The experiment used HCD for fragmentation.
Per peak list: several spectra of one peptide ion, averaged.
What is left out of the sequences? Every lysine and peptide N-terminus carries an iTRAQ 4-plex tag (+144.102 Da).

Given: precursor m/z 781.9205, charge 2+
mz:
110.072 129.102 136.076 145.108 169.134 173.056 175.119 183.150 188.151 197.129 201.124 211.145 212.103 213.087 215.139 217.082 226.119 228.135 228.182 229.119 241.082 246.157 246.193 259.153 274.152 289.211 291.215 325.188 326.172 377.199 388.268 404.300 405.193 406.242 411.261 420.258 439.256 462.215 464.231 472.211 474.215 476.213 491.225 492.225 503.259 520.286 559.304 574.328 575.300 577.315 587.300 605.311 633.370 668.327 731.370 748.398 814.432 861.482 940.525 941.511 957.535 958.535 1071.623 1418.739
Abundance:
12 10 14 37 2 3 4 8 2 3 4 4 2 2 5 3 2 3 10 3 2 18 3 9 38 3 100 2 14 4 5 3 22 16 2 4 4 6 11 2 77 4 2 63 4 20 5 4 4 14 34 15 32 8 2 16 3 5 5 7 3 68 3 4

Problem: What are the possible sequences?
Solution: EMSIPIDLNDK, 99%

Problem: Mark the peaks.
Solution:
y1 291.215
b3-H2O 474.215
y7 958.535
b3 492.225
b1 274.152
intact tag 145.108
b4-H2O 587.300
y4 633.370
b2 405.193
y3 520.286
a1 246.157
y5 748.398
y2 406.242
b4 605.311
a4 577.315
int(PID) 326.172
a3 464.231
int(IP-CO) 183.150
int(PIDLND) 668.327
y7-NH3 941.511
y7-H2O 940.525
y6 861.482
int(IP) 211.145
int(SI) 201.124
a2 377.199
y3-NH3 503.259
int(IPID) 439.256
y8 1071.623
int(LN) 228.135
int(ID) 229.119
int(SIPI) 411.261
y5-NH3 731.370

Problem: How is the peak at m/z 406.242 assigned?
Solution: You are looking at y2 at m/z 406.242, which corresponds to the last 2 residues (DK), charge 1+.

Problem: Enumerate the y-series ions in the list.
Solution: y1, y2, y3, y4, y5, y6, y7 and y8.

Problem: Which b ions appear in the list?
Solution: b1, b2, b3 and b4.